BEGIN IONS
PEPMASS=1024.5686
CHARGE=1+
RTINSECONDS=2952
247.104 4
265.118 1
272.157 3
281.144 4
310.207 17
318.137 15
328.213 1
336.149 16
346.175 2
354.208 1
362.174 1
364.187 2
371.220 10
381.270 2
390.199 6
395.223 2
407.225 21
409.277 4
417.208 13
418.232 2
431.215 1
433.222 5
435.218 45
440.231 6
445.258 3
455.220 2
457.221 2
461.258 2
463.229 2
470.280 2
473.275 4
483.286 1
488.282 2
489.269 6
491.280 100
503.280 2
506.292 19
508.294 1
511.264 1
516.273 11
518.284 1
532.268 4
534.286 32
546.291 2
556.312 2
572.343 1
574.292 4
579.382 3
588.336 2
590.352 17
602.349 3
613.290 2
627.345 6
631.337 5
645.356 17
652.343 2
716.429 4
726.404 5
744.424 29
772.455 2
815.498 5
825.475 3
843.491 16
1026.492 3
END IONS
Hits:
1) YTAVVPLVY, 99%
Calculated monoisotopic mass: 1023.5641 Da | Mass error: -2.7 ppm | Explained intensity: 74% | From protein: Immunoglobulin J chain (JCHAIN, P01591)
Fragment matches: 281.144 y2+ | 491.280 y4+ | 590.352 y5+ | 265.118 b2+ | 336.149 b3+ | 435.218 b4+ | 534.286 b5+ | 631.337 b6+ | 744.424 b7+ | 843.491 b8+ | 473.275 y4-H2O+ | 417.208 b4-H2O+ | 516.273 b5-H2O+ | 726.404 b7-H2O+ | 825.475 b8-H2O+ | 407.225 a4+ | 506.292 a5+ | 716.429 a7+ | 815.498 a8+ | 272.157 internal-TAV | 310.207 internal-VPL | 371.220 internal-TAVV | 409.277 internal-VVPL

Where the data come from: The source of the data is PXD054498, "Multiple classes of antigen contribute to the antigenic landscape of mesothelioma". This one is from Homo sapiens. Conditions of this sample: material: pleural effusion cells; clinical group: epithelioid malignant pleural mesothelioma; extract: HLA class I peptides (W6/32 immunoprecipitation). Was there a digestion step? No, the peptides were measured without protease treatment. The instrument in this experiment was Bruker Daltonics timsTOF series.